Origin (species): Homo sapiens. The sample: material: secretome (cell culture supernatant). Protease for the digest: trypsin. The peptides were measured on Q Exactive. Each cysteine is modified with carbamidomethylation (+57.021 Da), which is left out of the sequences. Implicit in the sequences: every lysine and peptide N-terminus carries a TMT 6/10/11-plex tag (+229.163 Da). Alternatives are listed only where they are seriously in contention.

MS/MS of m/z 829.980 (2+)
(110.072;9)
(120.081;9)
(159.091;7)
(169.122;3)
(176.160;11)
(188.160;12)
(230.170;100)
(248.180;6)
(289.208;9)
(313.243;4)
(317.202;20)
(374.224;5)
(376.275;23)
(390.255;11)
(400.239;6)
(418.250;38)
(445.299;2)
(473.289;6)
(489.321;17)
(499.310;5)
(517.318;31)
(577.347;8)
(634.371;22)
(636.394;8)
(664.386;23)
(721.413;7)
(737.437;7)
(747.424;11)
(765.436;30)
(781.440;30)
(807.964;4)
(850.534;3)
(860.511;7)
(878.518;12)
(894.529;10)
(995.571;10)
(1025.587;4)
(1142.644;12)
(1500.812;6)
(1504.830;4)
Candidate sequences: {"STVFTIFGSNK": 0.99}
Mods: only the fixed ones; Bond coverage: 9 of 10; From protein: Sortilin-related receptor (SORL1, Q92673); Protein positions: 594-604; Taxon: Homo sapiens; Precursor neutral mass: 1657.945 Da; Residues whose order the peaks leave open: S9-N10
Peaks accounted for: {"120.081": "immonium F", "230.170": "intact tag", "289.208": "a1+", "317.202": "b1+", "376.275": "y1+", "390.255": "a2+", "400.239": "b2-H2O+", "418.250": "b2+", "473.289": "y2-NH3+", "489.321": "a3+", "499.310": "b3-H2O+", "517.318": "b3+", "577.347": "y3+", "634.371": "y4+", "636.394": "a4+", "664.386": "b4+", "737.437": "a5+", "747.424": "b5-H2O+", "765.436": "b5+", "781.440": "y5+", "860.511": "b6-H2O+", "878.518": "b6+", "894.529": "y6+", "995.571": "y7+", "1025.587": "b7+", "1142.644": "y8+"}